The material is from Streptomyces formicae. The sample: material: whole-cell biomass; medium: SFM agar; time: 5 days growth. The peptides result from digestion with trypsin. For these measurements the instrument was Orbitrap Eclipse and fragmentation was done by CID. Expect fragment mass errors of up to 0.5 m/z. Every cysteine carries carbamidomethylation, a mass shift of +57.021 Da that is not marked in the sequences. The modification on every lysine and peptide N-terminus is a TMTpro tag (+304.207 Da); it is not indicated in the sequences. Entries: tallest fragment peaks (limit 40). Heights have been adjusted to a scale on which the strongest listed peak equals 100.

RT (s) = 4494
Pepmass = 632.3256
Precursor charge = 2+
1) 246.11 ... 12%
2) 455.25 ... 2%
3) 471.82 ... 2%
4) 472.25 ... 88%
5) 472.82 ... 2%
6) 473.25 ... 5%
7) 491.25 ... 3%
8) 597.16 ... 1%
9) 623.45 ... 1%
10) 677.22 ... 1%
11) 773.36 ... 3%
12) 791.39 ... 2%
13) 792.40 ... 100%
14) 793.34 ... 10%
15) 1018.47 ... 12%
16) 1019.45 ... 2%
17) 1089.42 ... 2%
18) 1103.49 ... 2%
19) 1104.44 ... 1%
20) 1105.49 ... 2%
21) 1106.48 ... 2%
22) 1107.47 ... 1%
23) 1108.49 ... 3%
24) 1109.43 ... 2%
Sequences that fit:
#1 WWDPEAR 0.99
Calculated monoisotopic mass: 1262.6369 Da; Share of listed intensity explained: 88%; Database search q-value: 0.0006; Protein match: Iron utilization protein (KY5_1423, A0A291Q3Y7); Residues: 89-95; Observed mass: 1262.637 Da
Matched peaks: y2 at 246.11; y4 at 472.25; b1 at 491.25; y6 at 773.36; b3 at 792.40; b3 iso1 at 793.34; b5 at 1018.47; b5 iso1 at 1019.45